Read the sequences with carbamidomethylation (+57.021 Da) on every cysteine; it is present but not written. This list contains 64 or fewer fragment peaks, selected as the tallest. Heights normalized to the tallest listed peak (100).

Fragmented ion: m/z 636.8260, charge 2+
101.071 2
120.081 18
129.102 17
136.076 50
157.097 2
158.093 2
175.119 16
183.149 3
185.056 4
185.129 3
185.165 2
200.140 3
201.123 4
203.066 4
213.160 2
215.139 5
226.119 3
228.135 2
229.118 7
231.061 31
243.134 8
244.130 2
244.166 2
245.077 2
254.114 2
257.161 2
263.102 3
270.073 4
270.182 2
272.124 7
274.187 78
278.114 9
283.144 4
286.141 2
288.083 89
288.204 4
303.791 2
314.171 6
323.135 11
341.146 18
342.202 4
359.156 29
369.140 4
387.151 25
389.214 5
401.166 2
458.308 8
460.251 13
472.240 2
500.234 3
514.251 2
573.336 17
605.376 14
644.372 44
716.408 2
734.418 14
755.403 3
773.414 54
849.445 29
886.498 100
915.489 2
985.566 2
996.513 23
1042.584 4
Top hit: ELAGEEGEGLLR [almost certain]
Modified residues: none
Elemental formula: C53H89N15O21
Calculated mass: 1271.6357 Da
Share of listed intensity explained: 18%
Cleavages seen: 7 of 11
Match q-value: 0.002
Protein match: RalBP1-associated Eps domain-containing protein 1-like isoform X1 (LOC116304253, A0A6P8ISF7)
Termini: one end was not made by the enzyme
Residues the ladder does not order: E1-L2, G4-E5, G7-E8, G9-L10
Assignments: y7 at 773.41 | y6 at 644.37 | y1 at 175.12 | b2 at 243.13 | y4 at 458.31 | b3 at 314.17 | a2 at 215.14 | y2 at 288.20 | b5 at 500.23 | y7-H2O at 755.40 | a5 at 472.24 | y1-NH3 at 158.09

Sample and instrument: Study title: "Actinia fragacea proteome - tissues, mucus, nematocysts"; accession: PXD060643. Origin (species): Actinia fragacea. Recorded for this sample: extract: SDT buffer protein extract, trypsin digest. Protease used: trypsin. Instrument and fragmentation method: Q Exactive HF, HCD.